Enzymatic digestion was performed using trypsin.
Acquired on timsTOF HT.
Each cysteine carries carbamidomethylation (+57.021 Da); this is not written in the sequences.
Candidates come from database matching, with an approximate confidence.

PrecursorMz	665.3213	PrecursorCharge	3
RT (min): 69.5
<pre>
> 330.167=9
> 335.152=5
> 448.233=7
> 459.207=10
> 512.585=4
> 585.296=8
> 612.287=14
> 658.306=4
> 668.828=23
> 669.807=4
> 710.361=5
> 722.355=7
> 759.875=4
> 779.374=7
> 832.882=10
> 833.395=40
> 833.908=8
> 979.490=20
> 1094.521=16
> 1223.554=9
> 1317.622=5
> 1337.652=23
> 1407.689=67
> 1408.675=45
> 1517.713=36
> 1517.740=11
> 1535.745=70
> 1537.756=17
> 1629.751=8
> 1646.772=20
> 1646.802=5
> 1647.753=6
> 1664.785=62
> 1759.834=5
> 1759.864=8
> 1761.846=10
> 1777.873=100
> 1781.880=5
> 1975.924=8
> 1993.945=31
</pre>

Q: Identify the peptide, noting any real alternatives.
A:
* SELEQAIEDSLGHHICR 99%

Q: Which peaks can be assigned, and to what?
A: {"y15": 1777.873, "y13": 1535.745, "y12": 1407.689, "y14": 1664.785, "parent": 1993.945, "y11^2": 668.828, "y8": 979.490, "y14-18": 1646.772, "y9": 1094.521, "y10^2": 612.287, "y13-18": 1517.740, "b4": 459.207, "b3": 330.167, "y10": 1223.554, "y4": 585.296, "y15-18": 1759.864, "y6": 779.374, "y5": 722.355, "y3": 448.233, "y14-17": 1647.753, "y2": 335.152, "b6": 658.306}